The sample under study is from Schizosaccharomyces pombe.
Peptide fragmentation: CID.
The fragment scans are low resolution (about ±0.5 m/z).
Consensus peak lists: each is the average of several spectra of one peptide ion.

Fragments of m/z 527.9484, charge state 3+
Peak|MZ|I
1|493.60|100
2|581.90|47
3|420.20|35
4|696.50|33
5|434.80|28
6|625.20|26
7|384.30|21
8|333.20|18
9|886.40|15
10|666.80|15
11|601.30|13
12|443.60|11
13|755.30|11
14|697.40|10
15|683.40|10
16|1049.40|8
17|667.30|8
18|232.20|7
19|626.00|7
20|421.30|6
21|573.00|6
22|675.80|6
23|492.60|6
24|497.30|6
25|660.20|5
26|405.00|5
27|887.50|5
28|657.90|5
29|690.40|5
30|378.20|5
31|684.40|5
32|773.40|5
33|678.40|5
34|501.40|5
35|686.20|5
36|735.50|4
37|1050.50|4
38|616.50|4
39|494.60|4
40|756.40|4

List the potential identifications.
1. M(ox)SAVPIASLYLSTGR [firm, 99%]

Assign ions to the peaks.
232.20 is y2 | 333.20 is y3 | 378.20 is b8-H2O++ | 420.20 is y4 | 421.30 is y4 isotope | 434.80 is b9-H2O++ | 443.60 is b9++ | 573.00 is b11-H2O++ | 581.90 is b11++ | 616.50 is b12-H2O++ | 625.20 is b12++ | 666.80 is b13-H2O++ | 675.80 is b13++ | 678.40 is y6-H2O | 686.20 is b7 | 696.50 is y6 | 697.40 is y6 isotope | 755.30 is b8-H2O | 756.40 is b8-H2O isotope | 773.40 is b8 | 886.40 is b9 | 887.50 is b9 isotope | 1049.40 is b10 | 1050.50 is b10 isotope

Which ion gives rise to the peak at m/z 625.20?
It is b12++ at m/z 625.20: the first 12 residues (MSAVPIASLYLS), charge 2+.

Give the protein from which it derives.
Hexokinase-2 (hxk2, P50521), residues 374 to 388.

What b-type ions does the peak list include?
b7, b8, b9, b10, b11, b12 and b13.

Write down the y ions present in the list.
y2, y3, y4 and y6.